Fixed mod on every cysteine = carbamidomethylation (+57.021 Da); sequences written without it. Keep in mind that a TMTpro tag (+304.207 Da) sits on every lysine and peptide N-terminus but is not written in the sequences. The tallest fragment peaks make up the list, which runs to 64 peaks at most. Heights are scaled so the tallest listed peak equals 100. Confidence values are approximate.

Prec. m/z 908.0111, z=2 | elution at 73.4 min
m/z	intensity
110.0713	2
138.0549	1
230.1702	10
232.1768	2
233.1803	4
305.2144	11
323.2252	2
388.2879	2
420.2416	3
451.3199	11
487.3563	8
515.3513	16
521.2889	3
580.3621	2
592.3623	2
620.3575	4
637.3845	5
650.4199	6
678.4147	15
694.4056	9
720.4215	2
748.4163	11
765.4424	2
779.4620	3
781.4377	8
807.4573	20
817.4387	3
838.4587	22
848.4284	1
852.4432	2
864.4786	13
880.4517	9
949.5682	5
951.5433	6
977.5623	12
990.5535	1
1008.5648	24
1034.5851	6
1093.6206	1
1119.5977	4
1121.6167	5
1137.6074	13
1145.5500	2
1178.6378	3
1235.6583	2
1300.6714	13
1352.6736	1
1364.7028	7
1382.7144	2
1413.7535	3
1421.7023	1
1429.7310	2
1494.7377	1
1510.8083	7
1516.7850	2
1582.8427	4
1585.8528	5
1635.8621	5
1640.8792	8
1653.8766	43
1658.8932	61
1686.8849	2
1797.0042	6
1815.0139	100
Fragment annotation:
mz,ion
451.3199,y1 +K
580.3621,y2 +E
637.3845,y3 +G
694.4056,y4 +G
781.4377,y5 +S
838.4587,y6 +G
951.5433,y7 +L
1008.5648,y8 +G
1137.6074,y9 +E
1300.6714,y10 +Y
1413.7535,y11 +L
515.3513,b2 +PL
678.4147,b3 +Y
807.4573,b4 +E
864.4786,b5 +G
977.5623,b6 +L
1034.5851,b7 +G
1121.6167,b8 +S
1178.6378,b9 +G
1235.6583,b10 +G
1364.7028,b11 +E
620.3575,y3-NH3
990.5535,y8-H2O
1119.5977,y9-H2O
487.3563,a2
650.4199,a3
779.4620,a4
949.5682,a6
1093.6206,a8
1815.0139,precursor
305.2144,whole tag
Best candidate: PLYEGLGSGGEK
Assignment confidence: 99%
Alternative assignments: none
Mods: only the fixed ones | Share of listed intensity explained: 63% | Backbone bonds with an ion: 11 of 11 | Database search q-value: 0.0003 | Protein: Actin related protein 10 (Actr10, A0A8I6A8R4) | Position in protein: 2-13 | Organism: Rattus norvegicus | Order not shown by the fragments: none

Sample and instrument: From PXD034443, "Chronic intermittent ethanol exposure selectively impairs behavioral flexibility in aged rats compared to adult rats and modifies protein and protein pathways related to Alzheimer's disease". The sample was prepared from Rattus norvegicus. Sample details: material: hippocampus; time: young adult (8 weeks old at start); tmt mix: ethanol gavage and water gavage rats; fraction: 4. Enzymatic digestion was performed using trypsin. Recorded on Q Exactive HF.